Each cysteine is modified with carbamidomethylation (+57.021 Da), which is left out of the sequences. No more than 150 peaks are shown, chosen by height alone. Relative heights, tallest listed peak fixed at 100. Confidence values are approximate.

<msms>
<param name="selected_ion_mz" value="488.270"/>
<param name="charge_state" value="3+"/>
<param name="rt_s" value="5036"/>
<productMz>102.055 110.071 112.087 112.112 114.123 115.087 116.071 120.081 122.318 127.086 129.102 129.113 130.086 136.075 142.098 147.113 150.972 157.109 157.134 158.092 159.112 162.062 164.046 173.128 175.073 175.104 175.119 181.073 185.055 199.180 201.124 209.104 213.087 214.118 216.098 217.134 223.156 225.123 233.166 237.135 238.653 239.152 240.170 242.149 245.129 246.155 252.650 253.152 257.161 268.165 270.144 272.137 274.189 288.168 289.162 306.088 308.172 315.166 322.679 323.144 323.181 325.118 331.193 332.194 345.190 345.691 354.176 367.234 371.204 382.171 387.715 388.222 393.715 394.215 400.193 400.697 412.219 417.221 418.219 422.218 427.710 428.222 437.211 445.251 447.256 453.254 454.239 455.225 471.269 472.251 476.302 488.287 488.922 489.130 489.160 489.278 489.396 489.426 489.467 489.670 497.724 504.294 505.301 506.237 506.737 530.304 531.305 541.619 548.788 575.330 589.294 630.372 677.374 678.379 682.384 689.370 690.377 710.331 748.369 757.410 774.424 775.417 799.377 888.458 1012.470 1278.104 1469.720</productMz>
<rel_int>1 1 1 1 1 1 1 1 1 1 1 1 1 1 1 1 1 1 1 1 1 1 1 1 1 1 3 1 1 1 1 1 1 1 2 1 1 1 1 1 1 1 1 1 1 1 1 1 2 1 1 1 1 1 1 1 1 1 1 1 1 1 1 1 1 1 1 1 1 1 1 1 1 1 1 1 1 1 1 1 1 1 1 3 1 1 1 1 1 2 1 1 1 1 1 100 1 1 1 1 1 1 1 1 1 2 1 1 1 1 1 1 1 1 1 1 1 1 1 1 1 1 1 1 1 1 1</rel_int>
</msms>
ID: [+26.0157]-IQVHANPFLQNR (confidence 85%)
Calculated mass: 1461.7841 Da | Explained intensity: 14% | Backbone bonds with an ion: 10 of 11 | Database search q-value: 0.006 | Source protein: Vitellogenin (NEMVEDRAFT_v1g205229, A7S177) | Location: 1439-1450 | Observed mass: 1461.788 Da | Residues the ladder does not order: I1-Q2
Assignments:
175.12  y1
289.16  y2
417.22  y3
530.30  y4
677.37  y5
774.42  y6
387.72  y6^2+
888.46  y7
548.79  y9^2+
268.17  b2
367.23  b3
504.29  b4
252.65  b4^2+
575.33  b5
288.17  b5^2+
689.37  b6
345.19  b6^2+
393.72  b7^2+
157.11  y1-H2O
158.09  y1-NH3
272.14  y2-NH3
400.19  y3-NH3
112.11  a1
240.17  a2
209.10  int. HA
217.13  int. PF-CO
237.14  int. VH
242.15  int. LQ
245.13  int. PF
308.17  int. VHA
323.14  int. HAN
422.22  int. VHAN
110.07  Imm-H
112.09  Imm-R-NH3
120.08  Imm-F
129.11  Imm-R
253.15  b4^2+ M+1
345.69  b6^2+ M+1
394.22  b7^2+ M+1
505.30  b4 M+1
531.31  y4 M+1
678.38  y5 M+1
690.38  b6 M+1

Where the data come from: Source organism: Nematostella vectensis. Digest: trypsin. The instrument in this experiment was Q Exactive; ions were fragmented by HCD.